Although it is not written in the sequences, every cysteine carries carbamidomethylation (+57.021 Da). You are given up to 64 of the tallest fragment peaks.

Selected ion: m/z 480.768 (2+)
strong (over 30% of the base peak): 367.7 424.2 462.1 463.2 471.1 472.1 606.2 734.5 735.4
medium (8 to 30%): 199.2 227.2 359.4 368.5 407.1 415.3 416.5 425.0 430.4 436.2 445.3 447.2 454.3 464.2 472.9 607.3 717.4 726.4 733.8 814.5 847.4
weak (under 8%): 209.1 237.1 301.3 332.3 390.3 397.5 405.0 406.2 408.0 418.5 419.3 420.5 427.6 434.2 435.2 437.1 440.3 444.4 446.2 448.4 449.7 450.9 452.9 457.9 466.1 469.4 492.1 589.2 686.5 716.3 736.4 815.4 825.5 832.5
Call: ILKNCGQK
Confidence: 99%
Elemental formula: C40H73N13O12S | Matched intensity: 46% | Backbone bonds with an ion: 7 of 7 | Protein: Coatomer subunit alpha (Copa, Q8CIE6) | Protein positions: 748-755 | Measured neutral mass: 959.521 Da | Order taken from the database: none
Peak identities: 472.1 is prec-H2O++ | 734.5 is y6 | 367.7 is y6++ | 606.2 is y5 | 424.2 is y7++ | 735.4 is y6 13C | 607.3 is y5 13C | 199.2 is a2 | 814.5 is b7 | 717.4 is y6-NH3 | 227.2 is b2 | 847.4 is y7 | 469.4 is b4 | 815.4 is b7 13C | 209.1 is b2-H2O | 492.1 is y4 | 589.2 is y5-NH3 | 332.3 is y3 | 686.5 is b6

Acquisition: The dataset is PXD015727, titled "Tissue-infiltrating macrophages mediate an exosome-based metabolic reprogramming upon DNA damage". The analysed material came from Mus musculus. Sample details: run type: fraction series; material: bone marrow-derived macrophage conditioned medium; medium: serum-free medium; time: 24 hours culture; extract: SDS-PAGE gel slices, in-gel trypsin digest. The digesting enzyme was trypsin. Acquired on LTQ Orbitrap. Low-resolution MS/MS; allow 0.5 m/z on fragment masses.